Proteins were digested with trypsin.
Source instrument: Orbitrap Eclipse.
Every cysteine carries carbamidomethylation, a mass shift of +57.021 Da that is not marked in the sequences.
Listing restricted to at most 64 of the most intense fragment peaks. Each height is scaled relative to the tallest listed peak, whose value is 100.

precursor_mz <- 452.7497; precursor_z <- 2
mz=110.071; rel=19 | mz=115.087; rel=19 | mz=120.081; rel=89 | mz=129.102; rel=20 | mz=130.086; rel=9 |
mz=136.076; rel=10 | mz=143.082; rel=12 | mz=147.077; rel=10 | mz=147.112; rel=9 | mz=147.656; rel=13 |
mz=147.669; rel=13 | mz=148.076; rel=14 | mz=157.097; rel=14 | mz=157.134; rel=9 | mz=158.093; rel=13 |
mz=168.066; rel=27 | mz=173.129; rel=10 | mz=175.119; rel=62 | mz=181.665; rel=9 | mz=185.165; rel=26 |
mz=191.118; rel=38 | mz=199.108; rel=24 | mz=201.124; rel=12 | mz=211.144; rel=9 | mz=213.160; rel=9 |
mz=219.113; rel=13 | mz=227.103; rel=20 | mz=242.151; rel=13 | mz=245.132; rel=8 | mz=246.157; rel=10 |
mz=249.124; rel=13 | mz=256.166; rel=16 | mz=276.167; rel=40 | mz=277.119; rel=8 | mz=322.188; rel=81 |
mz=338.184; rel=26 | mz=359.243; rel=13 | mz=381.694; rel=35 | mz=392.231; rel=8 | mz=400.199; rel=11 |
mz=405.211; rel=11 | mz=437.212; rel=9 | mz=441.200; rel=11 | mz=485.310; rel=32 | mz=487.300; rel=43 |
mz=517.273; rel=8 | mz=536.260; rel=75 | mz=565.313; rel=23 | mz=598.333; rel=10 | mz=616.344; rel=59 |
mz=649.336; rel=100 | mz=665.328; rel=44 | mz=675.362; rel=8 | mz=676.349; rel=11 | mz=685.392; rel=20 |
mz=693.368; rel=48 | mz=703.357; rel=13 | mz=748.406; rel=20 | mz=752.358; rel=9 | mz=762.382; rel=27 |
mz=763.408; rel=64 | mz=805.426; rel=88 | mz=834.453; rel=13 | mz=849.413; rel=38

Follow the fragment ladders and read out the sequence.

The precursor at m/z 452.7497, charge 2+, has a neutral mass of 903.485 Da.

The y series is read from the C-terminus and starts from water plus a proton (19.018):
y1 175.119: +156.101 = R
y2 276.167: +101.048 = T
y3 405.211: +129.044 = E
y5 649.336: +244.125 = a gap (could be F + P, or L/I + M, in either order)
y6 748.406: +99.070 = V
y7 805.426: +57.020 = G
Subtracting the last y ion from MH+: 99.07 = V

b series (read from the N-terminus; start 1.007, a proton):
b? 157.097: +156.090 = a gap (could be R, or G + V, in either order)
b? 256.166: +99.069 = V

These steps get as far as VGV[244.125]ETR, leaving the gaps open.

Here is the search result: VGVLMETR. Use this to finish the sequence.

The gap of 244.125 is LM, calculated 244.125.
Calculated mass 903.485 Da; observed 903.485 Da.

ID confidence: almost certain
Annotation: a2 = 129.102; b2 = 157.097; y1-NH3 = 158.093; y1 = 175.119; b3 = 256.166; y2 = 276.167; y3 = 405.211; y5 = 649.336; y6 = 748.406; y7 = 805.426
Further peaks fit a co-eluting peptide: AAFEQLAR [z=2] - b2 = 143.082; y2 = 246.157; y3 = 359.243; y4 = 487.300; y5 = 616.344; y6 = 763.408; y7 = 834.453